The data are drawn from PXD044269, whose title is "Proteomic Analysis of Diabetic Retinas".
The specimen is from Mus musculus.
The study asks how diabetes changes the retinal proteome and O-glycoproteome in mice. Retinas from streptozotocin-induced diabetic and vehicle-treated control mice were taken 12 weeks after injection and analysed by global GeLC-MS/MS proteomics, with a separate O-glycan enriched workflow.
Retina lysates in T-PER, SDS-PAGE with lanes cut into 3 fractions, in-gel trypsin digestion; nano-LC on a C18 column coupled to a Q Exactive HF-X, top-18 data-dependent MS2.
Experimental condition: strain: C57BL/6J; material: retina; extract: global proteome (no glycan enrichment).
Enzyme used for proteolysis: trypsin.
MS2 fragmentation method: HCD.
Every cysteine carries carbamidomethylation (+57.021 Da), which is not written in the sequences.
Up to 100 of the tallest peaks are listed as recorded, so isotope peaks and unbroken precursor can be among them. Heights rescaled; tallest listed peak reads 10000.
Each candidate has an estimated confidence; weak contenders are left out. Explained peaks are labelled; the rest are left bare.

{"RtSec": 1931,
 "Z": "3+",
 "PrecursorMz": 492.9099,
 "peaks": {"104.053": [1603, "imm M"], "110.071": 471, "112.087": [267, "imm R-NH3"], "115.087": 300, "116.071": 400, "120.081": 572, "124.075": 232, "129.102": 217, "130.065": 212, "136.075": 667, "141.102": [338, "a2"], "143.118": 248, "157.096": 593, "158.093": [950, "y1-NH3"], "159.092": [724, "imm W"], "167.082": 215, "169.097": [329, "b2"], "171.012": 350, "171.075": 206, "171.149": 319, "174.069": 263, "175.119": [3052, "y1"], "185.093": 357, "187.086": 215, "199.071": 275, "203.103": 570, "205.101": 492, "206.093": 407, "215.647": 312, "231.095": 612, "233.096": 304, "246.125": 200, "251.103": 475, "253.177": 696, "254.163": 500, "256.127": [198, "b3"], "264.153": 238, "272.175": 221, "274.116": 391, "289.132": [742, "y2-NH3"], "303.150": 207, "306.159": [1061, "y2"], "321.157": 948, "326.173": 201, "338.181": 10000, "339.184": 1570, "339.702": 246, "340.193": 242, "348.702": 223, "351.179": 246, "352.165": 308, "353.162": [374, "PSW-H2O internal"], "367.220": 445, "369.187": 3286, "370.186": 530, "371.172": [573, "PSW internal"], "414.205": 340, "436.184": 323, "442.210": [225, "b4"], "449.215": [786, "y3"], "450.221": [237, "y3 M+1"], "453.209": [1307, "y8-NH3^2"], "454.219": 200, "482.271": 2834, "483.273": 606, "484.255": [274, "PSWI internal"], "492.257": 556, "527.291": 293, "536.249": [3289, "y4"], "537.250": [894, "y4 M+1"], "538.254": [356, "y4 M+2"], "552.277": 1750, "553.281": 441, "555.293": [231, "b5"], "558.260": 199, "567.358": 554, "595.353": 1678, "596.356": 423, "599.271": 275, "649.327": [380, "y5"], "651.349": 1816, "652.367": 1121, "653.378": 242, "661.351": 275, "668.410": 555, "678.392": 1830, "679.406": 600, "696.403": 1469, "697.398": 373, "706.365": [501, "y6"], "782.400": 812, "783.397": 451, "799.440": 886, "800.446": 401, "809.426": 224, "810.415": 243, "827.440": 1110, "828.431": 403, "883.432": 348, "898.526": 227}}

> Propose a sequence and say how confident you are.
1. APSWIDTGLSE[Methyl]MR, very likely

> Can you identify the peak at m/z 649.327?
For m/z 649.327, the assignment is y5: the last 5 residues (LSEMR), charge 1+.

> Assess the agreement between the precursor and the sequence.
Compared with the calculated m/z (492.9099), the error amounts to 0.0 ppm.

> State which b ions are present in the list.
b2, b3, b4 and b5.

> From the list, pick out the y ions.
y1, y2, y3, y4, y5 and y6.